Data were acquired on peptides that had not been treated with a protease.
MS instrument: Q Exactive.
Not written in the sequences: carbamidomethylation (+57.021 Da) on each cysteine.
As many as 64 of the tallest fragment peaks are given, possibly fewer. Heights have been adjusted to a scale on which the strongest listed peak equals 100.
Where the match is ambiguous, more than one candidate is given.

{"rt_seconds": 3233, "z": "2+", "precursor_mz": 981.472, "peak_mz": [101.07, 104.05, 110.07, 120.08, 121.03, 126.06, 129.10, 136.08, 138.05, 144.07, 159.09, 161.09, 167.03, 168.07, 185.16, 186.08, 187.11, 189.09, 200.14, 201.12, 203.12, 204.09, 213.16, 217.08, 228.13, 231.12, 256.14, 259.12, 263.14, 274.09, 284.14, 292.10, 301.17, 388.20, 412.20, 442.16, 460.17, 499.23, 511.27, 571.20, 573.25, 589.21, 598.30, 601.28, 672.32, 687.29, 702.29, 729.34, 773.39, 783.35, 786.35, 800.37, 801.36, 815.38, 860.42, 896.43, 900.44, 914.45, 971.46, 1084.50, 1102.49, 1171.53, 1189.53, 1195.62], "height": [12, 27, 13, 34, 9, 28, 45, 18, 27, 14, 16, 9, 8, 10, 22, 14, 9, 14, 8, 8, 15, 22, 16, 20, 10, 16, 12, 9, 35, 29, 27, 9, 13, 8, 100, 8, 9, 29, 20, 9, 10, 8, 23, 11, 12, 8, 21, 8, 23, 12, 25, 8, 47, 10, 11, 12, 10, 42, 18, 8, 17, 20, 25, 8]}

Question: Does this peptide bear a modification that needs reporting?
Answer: No modification to report.

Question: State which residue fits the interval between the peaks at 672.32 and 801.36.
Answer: The observed gap, 129.04, agrees with the residue mass of glutamate (E), 129.04.

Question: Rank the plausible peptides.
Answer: IVEGSDAEIGMSPWQVML (0.99)

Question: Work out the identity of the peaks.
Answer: 101.07: immonium Q | 104.05: immonium M | 159.09: immonium W | 185.16: a2 | 213.16: b2 | 263.14: y2 | 412.20: internal PWQ | 499.23: internal SPWQ | 511.27: internal PWQV | 601.28: b6 | 672.32: b7 | 773.39: y6 | 783.35: b8-H2O | 801.36: b8 | 896.43: b9-H2O | 914.45: b9 | 971.46: b10 | 1084.50: b11-H2O | 1102.49: b11 | 1171.53: b12-H2O | 1189.53: b12

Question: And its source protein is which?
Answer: Prothrombin (F2, P00734), residues 364 to 381.